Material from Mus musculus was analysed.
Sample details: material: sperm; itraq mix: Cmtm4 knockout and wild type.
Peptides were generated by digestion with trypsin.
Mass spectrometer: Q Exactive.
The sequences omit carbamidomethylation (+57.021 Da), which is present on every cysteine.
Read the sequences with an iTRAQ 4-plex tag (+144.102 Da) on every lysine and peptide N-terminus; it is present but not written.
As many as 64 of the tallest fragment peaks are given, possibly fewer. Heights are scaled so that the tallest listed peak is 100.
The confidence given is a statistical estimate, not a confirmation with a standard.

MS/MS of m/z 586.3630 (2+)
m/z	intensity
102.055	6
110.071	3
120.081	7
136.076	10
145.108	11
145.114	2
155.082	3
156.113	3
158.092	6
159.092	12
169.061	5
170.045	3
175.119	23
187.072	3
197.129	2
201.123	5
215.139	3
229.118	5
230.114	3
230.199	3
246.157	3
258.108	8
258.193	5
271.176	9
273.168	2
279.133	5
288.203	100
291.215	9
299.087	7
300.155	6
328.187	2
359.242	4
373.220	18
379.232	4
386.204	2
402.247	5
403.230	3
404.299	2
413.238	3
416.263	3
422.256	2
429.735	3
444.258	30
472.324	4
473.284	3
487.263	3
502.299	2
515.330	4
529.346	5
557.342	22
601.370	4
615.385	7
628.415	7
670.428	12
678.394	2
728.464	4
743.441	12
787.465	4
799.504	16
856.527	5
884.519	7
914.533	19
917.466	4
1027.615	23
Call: LDAILVDLR
Chance of being right: 0.99
Modified residues: only the fixed ones
Chemical formula: C50[13C]3H94N13[15N]O15
Precursor mass error: +1.7 ppm
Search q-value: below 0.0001
Measured neutral mass: 1170.711 Da
Order taken from the database: none
Assignments: 145.108: intact tag; 158.092: y1-NH3; 175.119: y1; 187.072: int DA; 201.123: int DL-CO; 229.118: int DL; 230.199: a1; 258.193: b1; 271.176: y2-NH3; 288.203: y2; 300.155: int DAI; 328.187: int LVD; 373.220: b2; 386.204: y3-NH3; 403.230: y3; 413.238: int DAIL; 416.263: a3; 444.258: b3; 502.299: y4; 529.346: a4; 557.342: b4; 615.385: y5; 670.428: b5; 728.464: y6; 799.504: y7; 856.527: a7; 884.519: b7; 914.533: y8